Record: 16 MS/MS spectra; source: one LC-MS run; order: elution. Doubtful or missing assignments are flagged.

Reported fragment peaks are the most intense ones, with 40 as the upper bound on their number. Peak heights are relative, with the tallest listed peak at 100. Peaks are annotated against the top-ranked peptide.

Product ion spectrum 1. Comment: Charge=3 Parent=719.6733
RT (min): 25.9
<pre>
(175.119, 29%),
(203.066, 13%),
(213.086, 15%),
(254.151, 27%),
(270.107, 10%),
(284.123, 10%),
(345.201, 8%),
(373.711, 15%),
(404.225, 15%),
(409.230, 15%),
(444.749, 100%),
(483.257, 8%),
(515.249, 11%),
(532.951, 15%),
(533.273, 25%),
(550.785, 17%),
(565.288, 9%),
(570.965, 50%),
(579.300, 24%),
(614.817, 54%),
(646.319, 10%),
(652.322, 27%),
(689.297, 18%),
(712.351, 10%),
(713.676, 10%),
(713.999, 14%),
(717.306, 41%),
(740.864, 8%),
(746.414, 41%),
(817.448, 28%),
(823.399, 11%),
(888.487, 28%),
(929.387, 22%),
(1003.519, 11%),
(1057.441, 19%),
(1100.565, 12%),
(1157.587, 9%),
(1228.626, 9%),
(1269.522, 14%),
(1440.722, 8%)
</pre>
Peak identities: 175.119 y1 +R; 404.225 y4 +SAA; 533.273 y5 +E; 345.201 y6 2+ +K[+28.0313]; 746.414 y7 +G; 373.711 y7 2+; 817.448 y8 +A; 409.230 y8 2+; 888.487 y9 +A; 444.749 y9 2+; 1003.519 y10 +D; 1100.565 y11 +P; 550.785 y11 2+; 1157.587 y12 +G; 579.300 y12 2+; 1228.626 y13 +A; 614.817 y13 2+; 1440.722 y15 +PD; 652.322 y19 3+; 203.066 b2 +SD; 717.306 b6; 929.387 b8 +PD; 1057.441 b10 +AG; 1269.522 b12 +PD; 712.351 y15-NH3 2+; 713.676 precursor-H2O 3+; 713.999 precursor-NH3 3+; 213.086 int PD; 270.107 int GPD; 284.123 int PDA; 483.257 int DNK[+28.0313]P; 515.249 int EDNK[+28.0313]
Top candidate: SDEDNK[+28.0313]PDAGPDAAGK[+28.0313]ESAAR
How sure: highly likely
Could also be: none found
Chemical formula: C87H141N27O37; Precursor mass error: -0.0 ppm; Share of listed intensity explained: 82%; Backbone bonds with an ion: 13 of 20

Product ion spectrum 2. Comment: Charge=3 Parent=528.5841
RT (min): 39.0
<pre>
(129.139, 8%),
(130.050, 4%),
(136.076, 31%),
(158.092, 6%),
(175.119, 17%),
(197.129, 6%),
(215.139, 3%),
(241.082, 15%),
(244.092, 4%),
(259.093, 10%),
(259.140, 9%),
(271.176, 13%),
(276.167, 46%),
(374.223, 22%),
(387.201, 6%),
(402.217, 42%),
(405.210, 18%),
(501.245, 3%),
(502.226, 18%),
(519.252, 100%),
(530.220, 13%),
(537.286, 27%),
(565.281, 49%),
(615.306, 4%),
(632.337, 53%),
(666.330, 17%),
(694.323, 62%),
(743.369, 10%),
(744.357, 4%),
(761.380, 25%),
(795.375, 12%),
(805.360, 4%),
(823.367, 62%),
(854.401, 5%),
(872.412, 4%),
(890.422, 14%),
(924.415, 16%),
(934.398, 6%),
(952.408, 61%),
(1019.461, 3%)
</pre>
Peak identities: 175.119 y1 +R; 276.167 y2 +T; 405.210 y3 +E; 519.252 y4 +N; 632.337 y5 +I; 761.380 y6 +E; 890.422 y7 +E; 1019.461 y8 +E; 271.176 b2 +K[+28.0313]N; 402.217 b3 +M; 565.281 b4 +Y; 694.323 b5 +E; 823.367 b6 +E; 952.408 b7 +E; 158.092 y1-NH3; 259.140 y2-NH3; 387.201 y3-H2O; 501.245 y4-H2O; 502.226 y4-NH3; 615.306 y5-NH3; 743.369 y6-H2O; 744.357 y6-NH3; 872.412 y7-H2O; 805.360 b6-H2O; 934.398 b7-H2O; 129.139 a1; 374.223 a3; 537.286 a4; 666.330 a5; 795.375 a6; 924.415 a7; 241.082 int EE-H2O; 244.092 int NE; 259.093 int EE; 136.076 imm Y
Top candidate: K[+28.0313]NMYEEEINETR
How sure: highly likely
Could also be: none found
Chemical formula: C66H106N18O25S; Precursor mass error: +0.5 ppm; Share of listed intensity explained: 96%; Backbone bonds with an ion: 10 of 11

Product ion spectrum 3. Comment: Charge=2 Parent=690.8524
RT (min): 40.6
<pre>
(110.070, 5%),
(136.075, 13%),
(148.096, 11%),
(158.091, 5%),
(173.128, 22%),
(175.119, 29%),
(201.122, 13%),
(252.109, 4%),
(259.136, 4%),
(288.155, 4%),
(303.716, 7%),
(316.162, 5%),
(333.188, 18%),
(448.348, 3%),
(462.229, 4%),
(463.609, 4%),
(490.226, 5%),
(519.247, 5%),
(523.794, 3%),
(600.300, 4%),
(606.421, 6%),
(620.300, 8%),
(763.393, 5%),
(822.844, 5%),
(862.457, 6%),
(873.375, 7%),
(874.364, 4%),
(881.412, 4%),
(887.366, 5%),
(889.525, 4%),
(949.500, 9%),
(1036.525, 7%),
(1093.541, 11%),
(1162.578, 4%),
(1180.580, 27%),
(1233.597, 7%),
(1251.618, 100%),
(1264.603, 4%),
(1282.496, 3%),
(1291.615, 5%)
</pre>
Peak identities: 175.119 y1 +R; 333.188 y3 +GT; 462.229 y4 +E; 763.393 y7 +TSL; 862.457 y8 +V; 949.500 y9 +S; 1036.525 y10 +S; 1093.541 y11 +G; 1180.580 y12 +S; 1251.618 y13 +A; 201.122 b2 +[+28.0313]-TA; 288.155 b3 +S; 519.247 b6 +GSS; 158.091 y1-NH3; 259.136 y2-NH3; 316.162 y3-NH3; 1162.578 y12-H2O; 1233.597 y13-H2O; 600.300 b7-H2O; 173.128 a2
Top candidate: [+28.0313]-TASGSSVTSLEGTR
How sure: highly likely
Could also be: none found
Chemical formula: C55H97N17O24; Precursor mass error: +0.7 ppm; Share of listed intensity explained: 72%; Backbone bonds with an ion: 10 of 13

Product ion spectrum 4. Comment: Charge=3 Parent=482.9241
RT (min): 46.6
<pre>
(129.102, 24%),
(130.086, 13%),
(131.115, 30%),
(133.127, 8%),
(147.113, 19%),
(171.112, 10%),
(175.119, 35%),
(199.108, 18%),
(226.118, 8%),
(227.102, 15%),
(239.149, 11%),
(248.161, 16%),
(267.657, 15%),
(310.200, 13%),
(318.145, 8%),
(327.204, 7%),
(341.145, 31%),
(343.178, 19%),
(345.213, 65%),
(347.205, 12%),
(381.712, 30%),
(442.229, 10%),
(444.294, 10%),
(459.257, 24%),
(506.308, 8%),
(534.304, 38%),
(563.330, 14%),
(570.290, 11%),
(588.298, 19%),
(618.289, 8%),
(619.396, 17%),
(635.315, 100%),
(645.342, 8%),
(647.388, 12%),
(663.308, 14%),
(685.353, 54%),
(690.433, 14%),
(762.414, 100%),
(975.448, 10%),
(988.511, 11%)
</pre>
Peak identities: 147.113 y1 +K; 248.161 y2 +T; 345.213 y3 +P; 459.257 y4 +N; 588.298 y5 +E; 685.353 y6 +P; 343.178 y6 2+; 534.304 b4; 267.657 b4 2+; 647.388 b5 +L; 762.414 b6 +D; 381.712 b6 2+; 988.511 b8 +PE; 129.102 y1-H2O; 130.086 y1-NH3; 327.204 y3-H2O; 442.229 y4-NH3; 570.290 y5-H2O; 506.308 a4; 619.396 a5; 171.112 int PT-CO; 199.108 int PT; 227.102 int PE; 341.145 int PEN
Top candidate: VR[+28.0313]YSLDPENPTK
How sure: more likely than not
Could also be: none found

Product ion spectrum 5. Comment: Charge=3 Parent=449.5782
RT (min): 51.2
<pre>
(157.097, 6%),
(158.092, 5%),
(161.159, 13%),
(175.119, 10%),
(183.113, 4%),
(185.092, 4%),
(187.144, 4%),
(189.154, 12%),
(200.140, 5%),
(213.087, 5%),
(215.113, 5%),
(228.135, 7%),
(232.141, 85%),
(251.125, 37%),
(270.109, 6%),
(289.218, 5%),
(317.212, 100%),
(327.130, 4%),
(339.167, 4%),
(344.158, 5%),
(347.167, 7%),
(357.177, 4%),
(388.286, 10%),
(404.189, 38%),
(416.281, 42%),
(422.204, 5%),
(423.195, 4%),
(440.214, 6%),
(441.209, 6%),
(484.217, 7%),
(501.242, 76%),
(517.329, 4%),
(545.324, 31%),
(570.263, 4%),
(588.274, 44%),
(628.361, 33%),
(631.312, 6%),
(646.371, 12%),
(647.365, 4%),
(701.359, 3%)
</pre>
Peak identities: 175.119 y1 +R; 232.141 y2 +G; 347.167 y3 +D; 404.189 y4 +G; 501.242 y5 +P; 251.125 y5 2+; 588.274 y6 +S; 701.359 y7 +I; 189.154 b2 +[+32.0564]-GV; 317.212 b3 +Q; 416.281 b4 +V; 545.324 b5 +E; 646.371 b6 +T; 158.092 y1-NH3; 215.113 y2-NH3; 484.217 y5-NH3; 570.263 y6-H2O; 628.361 b6-H2O; 161.159 a2; 289.218 a3; 388.286 a4; 517.329 a5; 157.097 int SP-CO; 185.092 int SP; 200.140 int VQ-CO; 228.135 int VQ; 270.109 int PGD; 327.130 int PGDG; 339.167 int QVE-H2O; 357.177 int QVE
Top candidate: [+32.0564]-GVQVETISPGDGR
How sure: highly likely
Could also be: none found
Chemical formula: C56H91[2H]4N17O21; Precursor mass error: -0.9 ppm; Share of listed intensity explained: 93%; Backbone bonds with an ion: 11 of 12

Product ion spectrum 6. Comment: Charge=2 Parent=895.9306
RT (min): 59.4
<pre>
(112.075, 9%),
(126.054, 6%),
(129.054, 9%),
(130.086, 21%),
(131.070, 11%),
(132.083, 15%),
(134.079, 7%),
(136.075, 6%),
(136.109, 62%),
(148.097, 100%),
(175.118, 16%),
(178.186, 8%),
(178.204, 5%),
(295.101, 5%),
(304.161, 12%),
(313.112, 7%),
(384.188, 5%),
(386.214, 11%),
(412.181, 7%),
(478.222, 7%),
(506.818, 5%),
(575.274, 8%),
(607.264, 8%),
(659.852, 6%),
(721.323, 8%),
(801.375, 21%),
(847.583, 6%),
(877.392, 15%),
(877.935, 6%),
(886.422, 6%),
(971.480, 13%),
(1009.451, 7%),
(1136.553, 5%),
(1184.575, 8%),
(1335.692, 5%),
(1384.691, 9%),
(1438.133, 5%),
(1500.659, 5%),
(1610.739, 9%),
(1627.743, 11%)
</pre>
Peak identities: 175.118 y1 +R; 304.161 y2 +E; 575.274 y5 +AAE; 801.375 y7 +PE; 971.480 y9 +AV; 1184.575 y11 +NV; 1627.743 y15; 478.222 b4; 607.264 b5 +E; 1610.739 y15-NH3; 136.109 a1
Top candidate: [+32.0564]-MQDAENVAVPEAAEER
How sure: highly likely
Could also be: none found
Chemical formula: C73H115[2H]4N21O29S; Precursor mass error: +0.7 ppm; Share of listed intensity explained: 35%; Backbone bonds with an ion: 8 of 15

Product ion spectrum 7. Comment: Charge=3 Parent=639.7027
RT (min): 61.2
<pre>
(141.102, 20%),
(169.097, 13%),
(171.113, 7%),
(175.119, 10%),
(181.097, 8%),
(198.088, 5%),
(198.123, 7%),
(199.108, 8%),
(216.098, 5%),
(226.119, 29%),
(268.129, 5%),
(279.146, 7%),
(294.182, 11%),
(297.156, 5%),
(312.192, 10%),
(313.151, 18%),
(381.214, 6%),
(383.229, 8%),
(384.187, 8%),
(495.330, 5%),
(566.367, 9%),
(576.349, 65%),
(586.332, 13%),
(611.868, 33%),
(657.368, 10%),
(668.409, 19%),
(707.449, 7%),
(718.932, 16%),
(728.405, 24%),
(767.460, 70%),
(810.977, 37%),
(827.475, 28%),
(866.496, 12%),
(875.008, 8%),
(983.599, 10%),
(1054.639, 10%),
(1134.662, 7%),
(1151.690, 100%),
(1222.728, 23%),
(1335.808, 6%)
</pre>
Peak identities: 175.119 y1 +R; 586.332 y5; 657.368 y6 +A; 728.405 y7 +A; 827.475 y8 +V; 983.599 y9 +K[+28.0313]; 1054.639 y10 +A; 1151.690 y11 +P; 576.349 y11 2+; 1222.728 y12 +A; 611.868 y12 2+; 1335.808 y13 +L; 668.409 y13 2+; 718.932 y14 2+ +T; 767.460 y15 2+ +P; 810.977 y16 2+ +S; 875.008 y17 2+ +Q; 169.097 b2 +AP; 297.156 b3 +Q; 384.187 b4 +S; 1134.662 y11-NH3; 866.496 y17-NH3 2+; 279.146 b3-H2O; 141.102 a2; 171.113 int VA; 181.097 int PT-H2O; 198.088 int QS-H2O; 198.123 int PQ-CO; 199.108 int PT; 216.098 int QS; 226.119 int PQ; 294.182 int PTL-H2O; 312.192 int PTL; 313.151 int PQS; 383.229 int PTLA; 495.330 int PAK[+28.0313]VA; 566.367 int PAK[+28.0313]VAA
Top candidate: APQSPTLAPAK[+28.0313]VAAPNLSR
How sure: highly likely
Could also be: none found
Chemical formula: C85H145N25O25; Precursor mass error: +1.0 ppm; Share of listed intensity explained: 97%; Backbone bonds with an ion: 14 of 18

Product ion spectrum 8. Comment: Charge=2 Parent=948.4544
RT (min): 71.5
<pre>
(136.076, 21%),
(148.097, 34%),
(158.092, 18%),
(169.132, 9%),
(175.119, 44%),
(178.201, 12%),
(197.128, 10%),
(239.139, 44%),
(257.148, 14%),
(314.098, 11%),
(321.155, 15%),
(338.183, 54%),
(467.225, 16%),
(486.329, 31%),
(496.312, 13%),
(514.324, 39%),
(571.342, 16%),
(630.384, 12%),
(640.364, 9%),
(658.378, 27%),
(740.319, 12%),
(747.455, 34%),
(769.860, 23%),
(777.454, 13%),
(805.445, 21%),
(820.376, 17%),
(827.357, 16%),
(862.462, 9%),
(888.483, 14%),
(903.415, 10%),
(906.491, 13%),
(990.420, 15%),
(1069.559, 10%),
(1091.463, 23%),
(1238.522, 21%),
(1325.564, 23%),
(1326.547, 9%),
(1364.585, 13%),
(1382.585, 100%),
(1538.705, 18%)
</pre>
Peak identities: 175.119 y1 +R; 338.183 y2 +Y; 467.225 y3 +E; 740.319 y6 +SGE; 827.357 y7 +S; 990.420 y8 +Y; 1091.463 y9 +T; 1238.522 y10 +F; 1325.564 y11 +S; 1382.585 y12 +G; 514.324 b4; 571.342 b5 +G; 658.378 b6 +S; 805.445 b7 +F; 906.491 b8 +T; 1069.559 b9 +Y; 158.092 y1-NH3; 321.155 y2-NH3; 1364.585 y12-H2O; 197.128 b2-H2O; 496.312 b4-H2O; 640.364 b6-H2O; 888.483 b8-H2O; 486.329 a4; 630.384 a6; 777.454 a7; 136.076 imm Y
Top candidate: TLTK[+70.0419]GSFTYSSGEEYR
How sure: more likely than not
Could also be: none found

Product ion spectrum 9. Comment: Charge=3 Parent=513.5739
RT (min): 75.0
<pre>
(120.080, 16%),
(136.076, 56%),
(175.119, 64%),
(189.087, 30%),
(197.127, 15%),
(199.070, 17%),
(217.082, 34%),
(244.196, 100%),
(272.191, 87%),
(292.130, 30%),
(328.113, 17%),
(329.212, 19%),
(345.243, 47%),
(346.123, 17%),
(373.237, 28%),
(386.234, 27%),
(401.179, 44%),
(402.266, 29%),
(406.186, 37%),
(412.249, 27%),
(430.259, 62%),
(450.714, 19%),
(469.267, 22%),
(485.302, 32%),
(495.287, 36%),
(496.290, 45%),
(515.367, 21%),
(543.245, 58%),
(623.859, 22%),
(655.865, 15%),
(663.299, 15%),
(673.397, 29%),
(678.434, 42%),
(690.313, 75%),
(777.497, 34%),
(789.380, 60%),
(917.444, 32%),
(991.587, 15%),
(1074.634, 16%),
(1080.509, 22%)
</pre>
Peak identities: nothing assigned
Top candidate: unassigned

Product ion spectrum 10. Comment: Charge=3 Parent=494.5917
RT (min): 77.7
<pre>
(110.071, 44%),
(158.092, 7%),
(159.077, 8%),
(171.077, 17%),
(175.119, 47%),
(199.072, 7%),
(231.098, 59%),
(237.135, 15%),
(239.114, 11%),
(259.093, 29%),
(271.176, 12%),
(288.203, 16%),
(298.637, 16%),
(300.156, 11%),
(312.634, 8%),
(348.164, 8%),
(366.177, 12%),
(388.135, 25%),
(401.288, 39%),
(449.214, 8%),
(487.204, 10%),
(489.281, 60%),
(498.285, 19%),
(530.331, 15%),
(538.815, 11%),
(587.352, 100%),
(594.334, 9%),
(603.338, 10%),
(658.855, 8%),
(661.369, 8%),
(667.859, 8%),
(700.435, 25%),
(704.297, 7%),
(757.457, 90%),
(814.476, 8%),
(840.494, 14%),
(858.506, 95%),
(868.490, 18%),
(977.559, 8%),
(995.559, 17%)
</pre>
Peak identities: nothing assigned
Top candidate: unassigned

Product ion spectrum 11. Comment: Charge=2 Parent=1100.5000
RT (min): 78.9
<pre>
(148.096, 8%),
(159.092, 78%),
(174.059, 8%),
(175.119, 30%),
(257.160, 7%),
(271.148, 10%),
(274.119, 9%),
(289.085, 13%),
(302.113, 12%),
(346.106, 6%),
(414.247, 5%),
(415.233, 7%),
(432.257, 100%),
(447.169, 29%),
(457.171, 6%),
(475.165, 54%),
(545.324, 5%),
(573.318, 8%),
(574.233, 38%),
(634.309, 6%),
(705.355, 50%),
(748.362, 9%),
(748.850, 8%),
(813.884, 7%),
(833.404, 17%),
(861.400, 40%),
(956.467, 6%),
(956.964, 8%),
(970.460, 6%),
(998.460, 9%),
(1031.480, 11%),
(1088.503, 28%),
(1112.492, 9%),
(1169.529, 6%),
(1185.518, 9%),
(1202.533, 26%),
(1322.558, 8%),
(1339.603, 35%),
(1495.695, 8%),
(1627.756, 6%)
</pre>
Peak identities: 175.119 y1 +R; 432.257 y4 +GTV; 634.309 y6 +SD; 705.355 y7 +A; 1031.480 y10 +PND; 1088.503 y11 +G; 1202.533 y12 +N; 1339.603 y13 +H; 861.400 b6; 998.460 b7 +H; 1112.492 b8 +N; 1169.529 b9 +G; 257.160 y2-NH3; 414.247 y4-H2O; 415.233 y4-NH3; 1185.518 y12-NH3; 1322.558 y13-NH3; 833.404 a6; 970.460 a7; 274.119 int DW-CO; 302.113 int DW; 159.092 imm W
Top candidate: MDWVMK[+70.0419]HNGPNDASDGTVR
How sure: about even
Could also be: none found

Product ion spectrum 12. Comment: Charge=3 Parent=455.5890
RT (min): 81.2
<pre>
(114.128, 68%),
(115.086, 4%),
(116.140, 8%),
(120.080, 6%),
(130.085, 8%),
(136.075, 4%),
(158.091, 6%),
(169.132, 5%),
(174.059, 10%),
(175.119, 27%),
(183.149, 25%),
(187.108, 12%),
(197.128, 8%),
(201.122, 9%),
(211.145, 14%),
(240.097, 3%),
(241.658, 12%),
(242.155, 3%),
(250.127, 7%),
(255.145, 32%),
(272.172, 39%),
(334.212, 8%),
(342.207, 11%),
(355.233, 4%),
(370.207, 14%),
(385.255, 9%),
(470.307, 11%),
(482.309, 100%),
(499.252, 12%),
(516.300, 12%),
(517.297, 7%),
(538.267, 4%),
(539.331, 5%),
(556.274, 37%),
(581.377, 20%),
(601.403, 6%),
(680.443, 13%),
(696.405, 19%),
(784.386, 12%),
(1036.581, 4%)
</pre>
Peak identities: 175.119 y1 +R; 272.172 y2 +P; 385.255 y3 +I; 482.309 y4 +P; 241.658 y4 2+; 581.377 y5 +V; 696.405 y6 +D; 370.207 b4; 499.252 b5 +E; 556.274 b6 +G; 784.386 b8 +ID; 158.091 y1-NH3; 255.145 y2-NH3; 538.267 b6-H2O; 114.128 a1; 169.132 int VP-CO; 183.149 int PI-CO; 197.128 int VP; 211.145 int PI
Top candidate: [+28.0313]-IGGNEGIDVPIPR
How sure: highly likely
Could also be: none found
Chemical formula: C60H101N17O19; Precursor mass error: -0.6 ppm; Share of listed intensity explained: 75%; Backbone bonds with an ion: 9 of 12

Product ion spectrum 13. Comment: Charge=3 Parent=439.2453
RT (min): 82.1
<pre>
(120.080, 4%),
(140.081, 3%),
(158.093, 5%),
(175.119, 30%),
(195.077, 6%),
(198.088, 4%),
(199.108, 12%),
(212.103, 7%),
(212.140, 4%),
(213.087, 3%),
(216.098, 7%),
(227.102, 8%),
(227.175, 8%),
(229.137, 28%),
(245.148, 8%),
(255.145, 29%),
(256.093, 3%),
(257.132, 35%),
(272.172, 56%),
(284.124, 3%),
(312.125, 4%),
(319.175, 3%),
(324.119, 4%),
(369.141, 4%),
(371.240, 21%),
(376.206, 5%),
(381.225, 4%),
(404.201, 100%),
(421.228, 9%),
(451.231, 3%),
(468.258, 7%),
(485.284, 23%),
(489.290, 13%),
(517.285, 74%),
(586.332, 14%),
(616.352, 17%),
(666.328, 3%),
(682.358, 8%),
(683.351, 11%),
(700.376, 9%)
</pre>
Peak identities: 175.119 y1 +R; 272.172 y2 +P; 371.240 y3 +V; 485.284 y4 +N; 586.332 y5 +T; 700.376 y6 +N; 257.132 b2 +[+28.0313]-PM; 404.201 b3 +F; 517.285 b4 +I; 616.352 b5 +V; 158.093 y1-NH3; 255.145 y2-NH3; 468.258 y4-NH3; 682.358 y6-H2O; 683.351 y6-NH3; 229.137 a2; 376.206 a3; 489.290 a4; 198.088 int NT-H2O; 216.098 int NT; 120.080 imm F
Top candidate: [+28.0313]-PMFIVNTNVPR
How sure: highly likely
Could also be: none found
Chemical formula: C60H98N16O15S; Precursor mass error: +1.7 ppm; Share of listed intensity explained: 84%; Backbone bonds with an ion: 9 of 10

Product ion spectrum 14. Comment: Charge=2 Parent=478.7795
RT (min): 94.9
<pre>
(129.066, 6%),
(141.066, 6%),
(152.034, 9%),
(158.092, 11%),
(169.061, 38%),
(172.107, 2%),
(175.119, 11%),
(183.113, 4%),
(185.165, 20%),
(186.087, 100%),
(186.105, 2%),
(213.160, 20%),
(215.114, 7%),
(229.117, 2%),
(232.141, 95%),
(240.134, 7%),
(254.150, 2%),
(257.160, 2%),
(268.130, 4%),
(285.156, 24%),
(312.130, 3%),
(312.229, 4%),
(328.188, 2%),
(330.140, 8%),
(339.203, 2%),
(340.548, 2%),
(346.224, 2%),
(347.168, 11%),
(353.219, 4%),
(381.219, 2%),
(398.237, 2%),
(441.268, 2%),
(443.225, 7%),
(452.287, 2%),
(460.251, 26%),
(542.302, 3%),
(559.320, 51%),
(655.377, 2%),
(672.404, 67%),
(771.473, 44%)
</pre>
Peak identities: 175.119 y1 +R; 232.141 y2 +G; 347.168 y3 +D; 460.251 y4 +L; 559.320 y5 +V; 672.404 y6 +L; 771.473 y7 +V; 186.087 b2 +GQ; 285.156 b3 +V; 398.237 b4 +L; 215.114 y2-NH3; 330.140 y3-NH3; 443.225 y4-NH3; 655.377 y6-NH3; 441.268 y8-H2O 2+; 169.061 b2-NH3; 268.130 b3-NH3; 158.092 a2; 257.160 a3; 185.165 int VL-CO; 213.160 int VL; 229.117 int LD; 312.229 int VLV; 328.188 int VLD
Top candidate: GQVLVLDGR
How sure: almost certain
Could also be: none found
Chemical formula: C41H73N13O13; Precursor mass error: -0.7 ppm; Share of listed intensity explained: 91%; Backbone bonds with an ion: 7 of 8; Termini: one end was not made by the enzyme

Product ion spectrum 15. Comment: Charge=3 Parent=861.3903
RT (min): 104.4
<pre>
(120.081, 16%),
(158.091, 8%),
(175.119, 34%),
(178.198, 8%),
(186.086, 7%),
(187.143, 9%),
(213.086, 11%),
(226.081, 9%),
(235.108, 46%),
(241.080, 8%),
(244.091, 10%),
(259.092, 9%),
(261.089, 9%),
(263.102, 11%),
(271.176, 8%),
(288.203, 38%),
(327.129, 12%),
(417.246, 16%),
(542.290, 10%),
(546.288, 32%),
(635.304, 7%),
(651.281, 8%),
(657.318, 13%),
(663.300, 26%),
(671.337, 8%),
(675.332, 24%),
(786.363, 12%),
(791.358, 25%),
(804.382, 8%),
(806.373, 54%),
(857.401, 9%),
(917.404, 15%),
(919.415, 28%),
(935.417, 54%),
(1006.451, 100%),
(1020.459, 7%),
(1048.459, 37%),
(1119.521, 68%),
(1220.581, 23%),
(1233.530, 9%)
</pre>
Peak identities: 175.119 y1 +R; 288.203 y2 +L; 417.246 y3 +E; 546.288 y4 +E; 675.332 y5 +E; 806.373 y6 +M; 935.417 y7 +E; 1006.451 y8 +A; 1220.581 y10 +TL; 263.102 b2 +DF; 663.300 b5 +DEK[+28.0313]; 791.358 b6 +Q; 919.415 b7 +Q; 1048.459 b8 +E; 1233.530 b10 +AN; 158.091 y1-NH3; 271.176 y2-NH3; 657.318 y5-H2O; 917.404 y7-H2O; 235.108 a2; 635.304 a5; 1020.459 a8; 186.086 int AN; 226.081 int NE-H2O; 241.080 int EE-H2O; 244.091 int NE; 259.092 int EE; 261.089 int EM; 542.290 int EK[+28.0313]QQ; 120.081 imm F
Top candidate: DFDEK[+28.0313]QQEANETLAEMEEELR
How sure: highly likely
Could also be: none found
Chemical formula: C107H168N28O44S; Precursor mass error: +0.0 ppm; Share of listed intensity explained: 82%; Backbone bonds with an ion: 15 of 20

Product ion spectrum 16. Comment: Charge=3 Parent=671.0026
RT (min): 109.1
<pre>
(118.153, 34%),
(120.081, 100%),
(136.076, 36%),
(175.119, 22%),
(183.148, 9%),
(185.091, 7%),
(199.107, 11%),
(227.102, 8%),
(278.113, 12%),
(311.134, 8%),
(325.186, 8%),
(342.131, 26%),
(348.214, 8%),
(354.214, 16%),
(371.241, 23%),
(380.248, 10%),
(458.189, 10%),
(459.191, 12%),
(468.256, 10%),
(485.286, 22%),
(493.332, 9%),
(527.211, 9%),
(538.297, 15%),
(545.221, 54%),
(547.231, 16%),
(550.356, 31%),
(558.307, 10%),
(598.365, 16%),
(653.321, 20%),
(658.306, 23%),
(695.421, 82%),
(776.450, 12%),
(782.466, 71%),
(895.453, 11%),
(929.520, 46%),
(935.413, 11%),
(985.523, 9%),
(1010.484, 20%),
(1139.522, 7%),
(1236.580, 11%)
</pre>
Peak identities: 175.119 y1 +R; 371.241 y3 +PV; 485.286 y4 +N; 598.365 y5 +L; 695.421 y6 +P; 348.214 y6 2+; 929.520 y8 +FS; 545.221 b5; 658.306 b6 +I; 935.413 b8 +YN; 354.214 y3-NH3; 468.256 y4-NH3; 527.211 b5-H2O; 185.091 int SP; 278.113 int YN; 325.186 int PLN; 120.081 imm F; 136.076 imm Y
Top candidate: ATEND[+14.0157]IYNFFSPLNPVR
How sure: about even
Could also be: ATE[+14.0157]NDIYNFFSPLNPVR, less likely
Same sequence; the site is what is uncertain.

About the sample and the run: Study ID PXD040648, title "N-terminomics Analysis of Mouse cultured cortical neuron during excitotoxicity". Organism: Mus musculus. The study asks which neuronal proteins are proteolytically processed during glutamate-induced excitotoxicity, using N-terminomics (TAILS) on cultured mouse cortical neurons. Untreated neurons and neurons treated with 100 µM glutamate, with or without 20 µM calpeptin, for 30 or 240 min were differentially dimethyl-labelled and combined 1:1, in three biological replicates. These runs appear to be fractions of a calpeptin plus glutamate, 240 min, replicate 3 mix. Conditions of this sample: strain: C57BL/6; material: primary cortical neurons (embryonic, 7 days in vitro); medium: neurobasal medium with B27; extract: N-terminal peptide enrichment (TAILS); fraction: fraction 1. Digestion enzyme: trypsin. Fragmentation: HCD; instrument: LTQ Orbitrap.